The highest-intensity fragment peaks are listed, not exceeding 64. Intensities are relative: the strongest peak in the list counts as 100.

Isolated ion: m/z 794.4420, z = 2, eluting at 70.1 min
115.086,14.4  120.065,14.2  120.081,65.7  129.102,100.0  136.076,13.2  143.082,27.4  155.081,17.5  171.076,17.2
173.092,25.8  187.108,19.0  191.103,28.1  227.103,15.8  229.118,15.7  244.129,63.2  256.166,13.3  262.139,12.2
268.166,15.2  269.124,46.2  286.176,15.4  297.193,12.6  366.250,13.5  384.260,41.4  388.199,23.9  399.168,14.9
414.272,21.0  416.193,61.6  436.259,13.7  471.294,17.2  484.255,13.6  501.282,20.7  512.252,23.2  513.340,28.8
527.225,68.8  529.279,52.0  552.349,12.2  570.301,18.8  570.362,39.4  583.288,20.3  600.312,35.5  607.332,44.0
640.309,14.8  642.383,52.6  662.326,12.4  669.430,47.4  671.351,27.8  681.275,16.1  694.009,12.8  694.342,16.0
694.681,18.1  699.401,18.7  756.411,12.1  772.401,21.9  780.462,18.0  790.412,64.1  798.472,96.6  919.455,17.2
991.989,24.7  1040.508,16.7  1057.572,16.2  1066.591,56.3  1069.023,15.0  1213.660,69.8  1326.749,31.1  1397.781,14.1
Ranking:
  GVKVSVVEPGNFIAAT - 99%
PTMs: none
Calculated monoisotopic mass: 1586.8668 Da
Precursor error: +1.7 ppm
Bonds covered: 10 of 15
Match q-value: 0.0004
Stretches of unproven order: G1-V4, P9-N11
Interpreted peaks:
115.086,14.4[int AA-CO]  120.065,14.2[y1]  120.081,65.7[imm. F]  129.102,100.0[a2]  136.076,13.2[?]  143.082,27.4[int AA]  155.081,17.5[int PG]  171.076,17.2[?]
173.092,25.8[y2-H2O]  187.108,19.0[int VS]  191.103,28.1[y2]  227.103,15.8[int EP]  229.118,15.7[int VE]  244.129,63.2[y3-H2O]  256.166,13.3[int IAA]  262.139,12.2[y3]
268.166,15.2[b3-NH3]  269.124,46.2[int PGN]  286.176,15.4[int VSV]  297.193,12.6[?]  366.250,13.5[b4-H2O]  384.260,41.4[b4]  388.199,23.9[?]  399.168,14.9[?]
414.272,21.0[int VKVS]  416.193,61.6[int PGNF]  436.259,13.7[?]  471.294,17.2[b5]  484.255,13.6[?]  501.282,20.7[?]  512.252,23.2[?]  513.340,28.8[?]
527.225,68.8[?]  529.279,52.0[int PGNFI]  552.349,12.2[b6-H2O]  570.301,18.8[?]  570.362,39.4[b6]  583.288,20.3[?]  600.312,35.5[int PGNFIA]  607.332,44.0[b12++]
640.309,14.8[?]  642.383,52.6[?]  662.326,12.4[?]  669.430,47.4[b7]  671.351,27.8[?]  681.275,16.1[?]  694.009,12.8[?]  694.342,16.0[?]
694.681,18.1[?]  699.401,18.7[b14++]  756.411,12.1[?]  772.401,21.9[y8-H2O]  780.462,18.0[b8-H2O]  790.412,64.1[y8]  798.472,96.6[b8]  919.455,17.2[y9]
991.989,24.7[?]  1040.508,16.7[?]  1057.572,16.2[?]  1066.591,56.3[b11]  1069.023,15.0[?]  1213.660,69.8[b12]  1326.749,31.1[b13]  1397.781,14.1[b14]

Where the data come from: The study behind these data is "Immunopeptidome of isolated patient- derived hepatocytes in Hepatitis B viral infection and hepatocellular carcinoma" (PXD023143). The sample analysed here came from Homo sapiens. The peptides were measured without protease digestion. Note that the data were acquired on Orbitrap Fusion Lumos with HCD fragmentation.